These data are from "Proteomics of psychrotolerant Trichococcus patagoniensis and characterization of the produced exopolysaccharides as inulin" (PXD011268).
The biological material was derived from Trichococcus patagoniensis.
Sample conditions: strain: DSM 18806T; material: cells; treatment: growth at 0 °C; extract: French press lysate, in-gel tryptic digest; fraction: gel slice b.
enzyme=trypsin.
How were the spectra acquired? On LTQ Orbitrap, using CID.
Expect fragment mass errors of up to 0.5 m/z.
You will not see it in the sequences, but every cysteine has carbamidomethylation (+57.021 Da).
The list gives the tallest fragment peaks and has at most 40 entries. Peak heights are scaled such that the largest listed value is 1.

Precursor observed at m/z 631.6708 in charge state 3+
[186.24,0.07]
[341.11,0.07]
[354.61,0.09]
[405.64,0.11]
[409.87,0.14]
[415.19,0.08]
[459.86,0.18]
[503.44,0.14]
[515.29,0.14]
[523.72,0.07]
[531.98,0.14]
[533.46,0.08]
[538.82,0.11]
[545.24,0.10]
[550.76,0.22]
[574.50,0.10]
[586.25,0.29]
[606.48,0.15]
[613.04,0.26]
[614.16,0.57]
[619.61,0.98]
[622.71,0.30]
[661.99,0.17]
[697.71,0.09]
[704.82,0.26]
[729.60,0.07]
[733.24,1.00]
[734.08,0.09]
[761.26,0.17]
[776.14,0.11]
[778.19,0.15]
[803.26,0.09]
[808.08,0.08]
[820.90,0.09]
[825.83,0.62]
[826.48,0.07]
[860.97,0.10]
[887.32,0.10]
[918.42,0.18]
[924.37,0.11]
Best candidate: EIGQGFNTQPIKLEYR (0.99)
Elemental formula: C85H133N23O26 | Precursor error: +6.0 ppm | Backbone bonds with an ion: 5 of 15 | Source protein: Glucose-6-phosphate 1-dehydrogenase (zwf, A0A2T5IIY8) | Species: Trichococcus patagoniensis | Neutral mass: 1891.991 Da
Explained peaks: 415.19 -> b8-H2O++ | 459.86 -> y7++ | 523.72 -> y8++ | 574.50 -> y9++ | 614.16 -> b6-H2O | 704.82 -> y11++ or b13-H2O++ | 733.24 -> y12++ | 825.83 -> y14++ | 918.42 -> y7